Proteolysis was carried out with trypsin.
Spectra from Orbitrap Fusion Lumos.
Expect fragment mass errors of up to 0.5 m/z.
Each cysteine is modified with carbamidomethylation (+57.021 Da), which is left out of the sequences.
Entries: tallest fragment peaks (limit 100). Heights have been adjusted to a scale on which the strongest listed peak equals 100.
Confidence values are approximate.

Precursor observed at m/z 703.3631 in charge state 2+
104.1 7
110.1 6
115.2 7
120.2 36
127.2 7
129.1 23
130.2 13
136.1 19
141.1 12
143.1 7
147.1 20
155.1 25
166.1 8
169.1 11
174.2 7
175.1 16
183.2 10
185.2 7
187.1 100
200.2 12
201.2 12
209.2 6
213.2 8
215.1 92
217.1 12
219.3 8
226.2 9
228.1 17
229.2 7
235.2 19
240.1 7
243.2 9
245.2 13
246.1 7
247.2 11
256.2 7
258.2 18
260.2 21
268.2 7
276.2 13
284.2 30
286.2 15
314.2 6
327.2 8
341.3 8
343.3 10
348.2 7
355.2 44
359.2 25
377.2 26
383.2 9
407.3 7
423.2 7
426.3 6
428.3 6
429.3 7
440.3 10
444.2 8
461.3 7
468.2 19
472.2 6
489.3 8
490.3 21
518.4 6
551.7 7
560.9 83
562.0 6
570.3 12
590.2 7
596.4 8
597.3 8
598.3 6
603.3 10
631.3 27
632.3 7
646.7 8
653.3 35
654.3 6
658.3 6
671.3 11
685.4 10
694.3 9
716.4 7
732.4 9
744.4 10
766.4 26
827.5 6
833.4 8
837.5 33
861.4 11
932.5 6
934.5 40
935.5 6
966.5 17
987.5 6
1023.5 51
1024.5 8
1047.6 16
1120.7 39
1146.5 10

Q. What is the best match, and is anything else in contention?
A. {"DVAPGEAIYITEK": "99%"}

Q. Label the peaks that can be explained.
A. 147.1 (y1); 276.2 (y2); 377.2 (y3); 490.3 (y4); 653.3 (y5); 766.4 (y6); 837.5 (y7); 966.5 (y8); 1023.5 (y9); 1120.7 (y10); 560.9 (y10^2); 596.4 (y11^2); 215.1 (b2); 286.2 (b3); 383.2 (b4); 440.3 (b5); 129.1 (y1-18); 359.2 (y3-18); 472.2 (y4-18); 268.2 (b3-18); 187.1 (a2); 355.2 (a4); 258.2 (a3 or y2-18); 694.3 (parent-18^2); 136.1 (immonium Y); 654.3 (y5 iso1); 1024.5 (y9 iso1)

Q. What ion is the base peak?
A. The ion a2 accounts for m/z 187.1: the first 2 residues (DV), charge 1+, minus CO.

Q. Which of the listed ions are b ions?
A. b2, b3, b4 and b5.